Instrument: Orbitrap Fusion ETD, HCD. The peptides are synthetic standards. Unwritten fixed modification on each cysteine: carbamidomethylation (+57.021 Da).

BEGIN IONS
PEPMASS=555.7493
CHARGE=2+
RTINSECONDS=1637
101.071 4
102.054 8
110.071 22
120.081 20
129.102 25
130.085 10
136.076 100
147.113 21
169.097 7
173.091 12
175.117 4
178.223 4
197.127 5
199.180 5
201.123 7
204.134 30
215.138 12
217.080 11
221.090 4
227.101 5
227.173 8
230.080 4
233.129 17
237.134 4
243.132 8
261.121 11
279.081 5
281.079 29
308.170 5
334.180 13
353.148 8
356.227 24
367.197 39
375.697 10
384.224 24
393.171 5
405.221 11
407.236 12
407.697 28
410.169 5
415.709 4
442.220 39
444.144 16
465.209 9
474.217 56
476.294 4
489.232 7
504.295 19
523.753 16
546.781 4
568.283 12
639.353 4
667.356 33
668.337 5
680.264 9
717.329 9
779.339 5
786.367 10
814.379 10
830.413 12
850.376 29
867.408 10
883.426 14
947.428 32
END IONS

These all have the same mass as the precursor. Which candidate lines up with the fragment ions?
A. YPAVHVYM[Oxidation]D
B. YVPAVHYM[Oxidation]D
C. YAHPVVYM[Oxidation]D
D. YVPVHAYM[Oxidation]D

A (YPAVHVYM[Oxidation]D).

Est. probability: 99%
Fragment ions: 110.071 [imm. H]; 136.076 [imm. Y]; 169.097 [internal-PA]; 217.080 [y_2-CH4SO+]; 233.129 [a_2+]; 237.134 [internal-VH]; 261.121 [b_2+]; 281.079 [y_2+]; 308.170 [internal-AVH]; 334.180 [b_6++]; 405.221 [internal-PAVH]; 407.236 [internal-AVHV]; 410.169 [internal-VYM[Oxidation]]; 415.709 [b_7++]; 442.220 [y_8-CH4SO++]; 444.144 [y_3+]; 465.209 [y_8-H2O++]; 474.217 [y_8++]; 489.232 [b_8++]; 504.295 [internal-PAVHV]; 523.753 [p-CH4SO++]; 568.283 [b_5+]; 639.353 [a_6+]; 667.356 [b_6+]; 680.264 [y_5+]; 779.339 [y_6+]; 786.367 [y_7-CH4SO+]; 830.413 [b_7+]; 850.376 [y_7+]; 883.426 [y_8-CH4SO+]; 947.428 [y_8+]